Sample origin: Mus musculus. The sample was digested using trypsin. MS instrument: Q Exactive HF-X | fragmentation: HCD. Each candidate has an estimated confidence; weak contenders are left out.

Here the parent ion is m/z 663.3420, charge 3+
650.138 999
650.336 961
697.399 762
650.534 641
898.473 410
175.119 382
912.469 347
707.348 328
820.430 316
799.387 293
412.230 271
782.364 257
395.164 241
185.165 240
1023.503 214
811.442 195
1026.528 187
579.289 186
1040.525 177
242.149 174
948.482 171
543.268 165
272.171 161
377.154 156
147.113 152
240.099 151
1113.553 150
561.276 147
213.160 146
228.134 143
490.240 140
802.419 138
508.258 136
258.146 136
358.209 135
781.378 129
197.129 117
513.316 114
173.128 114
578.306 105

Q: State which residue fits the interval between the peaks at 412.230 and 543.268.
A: The observed gap, 131.038, agrees with the residue mass of methionine (M), 131.040.

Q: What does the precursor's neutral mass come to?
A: 1987.004 Da [(m/z − 1.00728) × 3].

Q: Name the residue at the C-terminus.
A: The residue is lysine (K).

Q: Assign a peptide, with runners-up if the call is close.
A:
#1 EQHLAQLQQLQQMHQK [very strong, 99%]

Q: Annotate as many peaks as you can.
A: 650.34 = b11-H2O²⁺, 912.47 = y7, 707.35 = b6, 820.43 = b7, 799.39 = y6, 412.23 = y3, 782.36 = y6-NH3, 395.16 = b3, 1023.50 = y8-NH3, 579.29 = b5, 1040.53 = y8, 242.15 = internal-QL, 948.48 = b8, 543.27 = y4, 377.15 = b3-H2O, 147.11 = y1, 240.10 = b2-H2O, 561.28 = b5-H2O, 490.24 = b4-H2O, 802.42 = b7-H2O, 508.26 = b4, 258.15 = y2-NH3
Likely interfering peptide: LSVQSNPSPQLR (2+), giving 175.12 = y1, 513.32 = y4, 697.40 = y6, 811.44 = y7, 898.47 = y8, 1026.53 = y9